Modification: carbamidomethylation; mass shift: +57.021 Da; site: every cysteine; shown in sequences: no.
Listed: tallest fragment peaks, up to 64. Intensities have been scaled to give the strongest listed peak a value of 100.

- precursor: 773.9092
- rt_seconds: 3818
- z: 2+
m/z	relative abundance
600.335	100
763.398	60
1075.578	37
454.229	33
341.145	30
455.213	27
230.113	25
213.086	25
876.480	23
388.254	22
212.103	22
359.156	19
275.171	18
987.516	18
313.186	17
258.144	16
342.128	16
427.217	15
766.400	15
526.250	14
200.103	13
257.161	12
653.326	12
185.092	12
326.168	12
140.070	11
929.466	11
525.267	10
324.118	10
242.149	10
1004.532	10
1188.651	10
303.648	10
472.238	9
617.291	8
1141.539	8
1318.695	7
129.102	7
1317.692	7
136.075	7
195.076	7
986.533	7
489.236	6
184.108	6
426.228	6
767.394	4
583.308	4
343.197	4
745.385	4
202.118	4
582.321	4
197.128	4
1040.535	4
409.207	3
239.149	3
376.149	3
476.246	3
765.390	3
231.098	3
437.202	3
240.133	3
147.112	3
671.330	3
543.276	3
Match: QTEIAQIYPDIQK [near certain]
Molecular formula: C69H111N17O23
Monoisotopic mass: 1545.8039 Da
Backbone bonds with an ion: 10 of 12
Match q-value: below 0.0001
Organism: Streptococcus mutans
Residues the ladder does not order: Q1-T2, P9-D10
Identified fragments:
* 129.102 = y1-H2O
* 136.075 = imm Y
* 147.112 = y1
* 200.103 = internal-AQ
* 202.118 = a2
* 212.103 = b2-H2O
* 213.086 = b2-NH3
* 230.113 = b2
* 231.098 = internal-TE
* 242.149 = internal-QI
* 257.161 = y2-H2O
* 258.144 = y2-NH3
* 275.171 = y2
* 313.186 = internal-IAQ
* 326.168 = internal-PDI
* 341.145 = b3-H2O
* 342.128 = b3-NH3
* 359.156 = b3
* 376.149 = internal-YPD
* 388.254 = y3
* 454.229 = b4-H2O
* 455.213 = b4-NH3
* 472.238 = b4
* 476.246 = internal-AQIY
* 489.236 = internal-IYPD
* 525.267 = b5-H2O
* 526.250 = b5-NH3
* 543.276 = b5
* 582.321 = y5-H2O
* 583.308 = y5-NH3
* 600.335 = y5
* 653.326 = b6-H2O
* 671.330 = b6
* 745.385 = y6-H2O
* 763.398 = y6
* 765.390 = p-NH3++
* 766.400 = b7-H2O
* 767.394 = b7-NH3
* 876.480 = y7
* 929.466 = b8-H2O
* 986.533 = y8-H2O
* 987.516 = y8-NH3
* 1004.532 = y8
* 1075.578 = y9
* 1141.539 = b10-H2O
* 1188.651 = y10
* 1317.692 = y11
* 1318.695 = y11 M+1

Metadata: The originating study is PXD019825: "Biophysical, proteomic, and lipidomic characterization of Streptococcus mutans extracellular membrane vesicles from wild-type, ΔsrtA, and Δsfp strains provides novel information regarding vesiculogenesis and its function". The sample under study is from Streptococcus mutans serotype C. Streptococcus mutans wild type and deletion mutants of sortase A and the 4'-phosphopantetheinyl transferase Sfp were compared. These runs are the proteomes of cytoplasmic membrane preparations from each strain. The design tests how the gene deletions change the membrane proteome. Recorded for this sample: material: cytoplasmic membrane; medium: Terleckyj defined medium; genotype: sfp deletion. Protease for the digest: trypsin. Instrument | Q Exactive HF.